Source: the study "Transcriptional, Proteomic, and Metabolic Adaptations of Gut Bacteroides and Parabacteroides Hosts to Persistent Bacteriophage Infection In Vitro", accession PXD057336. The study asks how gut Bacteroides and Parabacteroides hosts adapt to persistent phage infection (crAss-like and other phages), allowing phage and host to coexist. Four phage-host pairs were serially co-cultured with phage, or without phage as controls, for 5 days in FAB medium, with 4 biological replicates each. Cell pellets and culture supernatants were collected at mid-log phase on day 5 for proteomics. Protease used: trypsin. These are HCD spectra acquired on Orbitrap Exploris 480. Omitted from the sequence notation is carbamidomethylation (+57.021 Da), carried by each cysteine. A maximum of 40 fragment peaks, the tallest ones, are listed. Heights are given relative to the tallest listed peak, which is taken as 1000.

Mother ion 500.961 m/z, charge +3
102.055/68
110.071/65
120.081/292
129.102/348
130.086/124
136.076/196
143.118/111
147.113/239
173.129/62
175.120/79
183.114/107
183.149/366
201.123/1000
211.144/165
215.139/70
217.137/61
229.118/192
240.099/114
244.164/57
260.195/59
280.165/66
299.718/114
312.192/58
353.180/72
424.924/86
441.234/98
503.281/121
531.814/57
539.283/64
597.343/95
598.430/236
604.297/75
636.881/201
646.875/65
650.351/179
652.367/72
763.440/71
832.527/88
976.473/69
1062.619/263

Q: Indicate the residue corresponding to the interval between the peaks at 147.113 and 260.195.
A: The gap comes to 113.082. The residue that fits is leucine or isoleucine (L/I), residue mass 113.084.

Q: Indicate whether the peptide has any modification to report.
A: Nope.

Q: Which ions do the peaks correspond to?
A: y1 +K at 147.113; y2 +I at 260.195; y5 +PLK at 598.430; y5 2+ at 299.718; y7 +YA at 832.527; y9 +TE at 1062.619; y9 2+ at 531.814; y11 2+ +PI at 636.881; y11 3+ at 424.924; b2 +DI at 229.118; y1-H2O at 129.102; y1-NH3 at 130.086; a2 at 201.123; IP-CO internal at 183.149; IP internal at 211.144; IT internal at 215.139; PIT internal at 312.192; PITE internal at 441.234; PITEY internal at 604.297; imm. E at 102.055; imm. Y at 136.076

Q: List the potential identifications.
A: DIPITEYAPLKIK (prob. 99%)